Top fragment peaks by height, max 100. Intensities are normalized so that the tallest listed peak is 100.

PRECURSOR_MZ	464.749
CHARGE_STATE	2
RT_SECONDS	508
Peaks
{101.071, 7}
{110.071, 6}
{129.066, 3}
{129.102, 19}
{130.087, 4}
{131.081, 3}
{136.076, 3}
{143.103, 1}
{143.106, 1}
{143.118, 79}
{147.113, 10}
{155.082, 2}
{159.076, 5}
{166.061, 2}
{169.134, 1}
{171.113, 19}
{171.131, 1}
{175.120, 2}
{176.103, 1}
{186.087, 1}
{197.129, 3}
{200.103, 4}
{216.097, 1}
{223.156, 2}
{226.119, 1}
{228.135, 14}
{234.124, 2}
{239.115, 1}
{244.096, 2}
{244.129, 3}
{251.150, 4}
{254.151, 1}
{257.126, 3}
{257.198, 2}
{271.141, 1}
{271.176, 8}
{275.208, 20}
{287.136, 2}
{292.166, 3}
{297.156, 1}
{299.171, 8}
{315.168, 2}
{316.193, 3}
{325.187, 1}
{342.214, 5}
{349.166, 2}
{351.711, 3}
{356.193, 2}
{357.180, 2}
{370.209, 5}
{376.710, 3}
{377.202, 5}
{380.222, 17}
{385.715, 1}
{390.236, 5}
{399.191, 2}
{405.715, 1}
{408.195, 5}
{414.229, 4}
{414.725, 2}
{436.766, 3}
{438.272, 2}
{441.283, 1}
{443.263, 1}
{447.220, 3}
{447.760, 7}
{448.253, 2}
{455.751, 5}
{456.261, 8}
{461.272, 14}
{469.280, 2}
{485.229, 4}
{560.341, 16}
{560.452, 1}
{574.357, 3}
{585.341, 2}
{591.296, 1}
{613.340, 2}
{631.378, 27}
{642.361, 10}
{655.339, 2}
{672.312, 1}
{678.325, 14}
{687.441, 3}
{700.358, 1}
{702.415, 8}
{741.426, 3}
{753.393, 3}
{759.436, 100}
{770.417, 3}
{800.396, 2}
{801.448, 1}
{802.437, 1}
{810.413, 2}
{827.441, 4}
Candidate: TGQGFYKK (0.99)
Bonds covered: 7 of 7 | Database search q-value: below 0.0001 | Protein: 3-hydroxyacyl-CoA dehydrogenase NAD-binding protein (Celly_2545, F0RIL8) | Location: 301-308 | Measured neutral mass: 927.483 Da
What each peak is: 101.071: imm Q, 129.102: y1-H2O, 130.087: y1-NH3, 131.081: a2, 136.076: imm Y, 147.113: y1, 159.076: b2, 257.198: y2-H2O, 275.208: y2, 287.136: b3, 377.202: y6-NH3 2+, 385.715: y6 2+, 405.715: y7-NH3 2+, 414.229: y7 2+, 438.272: y3, 585.341: y4, 642.361: y5, 753.393: y6-NH3, 770.417: y6, 810.413: y7-NH3, 827.441: y7
Further peaks fit a co-eluting peptide: GIGAAVADKK (2+, m/z 465.27): 171.113: b2, 228.135: b3, 299.171: b4, 370.209: b5, 390.236: y3, 461.272: y4, 469.280: b6, 560.341: y5, 631.378: y6, 655.339: b8, 702.415: y7, 759.436: y8

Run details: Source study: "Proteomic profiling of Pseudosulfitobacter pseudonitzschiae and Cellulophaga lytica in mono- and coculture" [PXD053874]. The study covers Cellulophaga lytica and Pseudosulfitobacter pseudonitzschiae. Recorded for this sample: material: cells from agar colonies; medium: RMAR agar (1.2% agar). Peptides were produced with trypsin as the protease. Fragment spectra were generated by HCD and measured on Orbitrap Exploris 480.